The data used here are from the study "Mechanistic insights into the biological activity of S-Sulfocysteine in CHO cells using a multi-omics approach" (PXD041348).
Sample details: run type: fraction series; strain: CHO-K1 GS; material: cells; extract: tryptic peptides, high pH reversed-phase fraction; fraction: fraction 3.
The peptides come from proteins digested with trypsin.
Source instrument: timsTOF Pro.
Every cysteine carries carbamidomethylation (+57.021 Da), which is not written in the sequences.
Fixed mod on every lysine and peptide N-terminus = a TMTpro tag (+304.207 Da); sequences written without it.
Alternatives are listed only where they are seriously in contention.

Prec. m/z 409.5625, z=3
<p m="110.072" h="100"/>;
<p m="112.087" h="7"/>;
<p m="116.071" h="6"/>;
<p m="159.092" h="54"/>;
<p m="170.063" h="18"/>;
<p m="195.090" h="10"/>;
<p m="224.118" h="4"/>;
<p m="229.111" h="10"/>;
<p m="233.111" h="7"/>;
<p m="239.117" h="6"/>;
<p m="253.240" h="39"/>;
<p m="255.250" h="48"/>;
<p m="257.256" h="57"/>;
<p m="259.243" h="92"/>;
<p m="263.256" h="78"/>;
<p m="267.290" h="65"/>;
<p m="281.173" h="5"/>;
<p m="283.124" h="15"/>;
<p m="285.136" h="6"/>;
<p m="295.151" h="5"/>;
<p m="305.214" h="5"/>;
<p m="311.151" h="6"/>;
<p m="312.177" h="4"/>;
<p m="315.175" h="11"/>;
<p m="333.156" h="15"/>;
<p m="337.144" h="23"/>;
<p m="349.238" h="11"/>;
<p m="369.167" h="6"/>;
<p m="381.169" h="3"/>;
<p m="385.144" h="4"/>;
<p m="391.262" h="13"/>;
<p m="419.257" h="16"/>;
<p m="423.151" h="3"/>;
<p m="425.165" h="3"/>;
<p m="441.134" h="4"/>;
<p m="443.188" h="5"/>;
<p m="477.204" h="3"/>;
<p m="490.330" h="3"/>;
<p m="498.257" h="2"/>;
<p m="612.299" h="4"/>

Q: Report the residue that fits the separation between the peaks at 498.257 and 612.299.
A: The gap amounts to 114.042; the matching residue is asparagine (N) at residue mass 114.043.

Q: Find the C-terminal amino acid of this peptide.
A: Arginine, symbol R.

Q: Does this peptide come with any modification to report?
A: Nope.

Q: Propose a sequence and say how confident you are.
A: NVPNWHR (0.95)

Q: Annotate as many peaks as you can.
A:
mz,ion
110.072,imm(H)
112.087,imm(R-NH3)
159.092,imm(W)
295.151,y2-NH3
305.214,whole tag
312.177,y2
391.262,a1
419.257,b1
490.330,a2
498.257,y3
612.299,y4

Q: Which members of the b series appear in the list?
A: b1.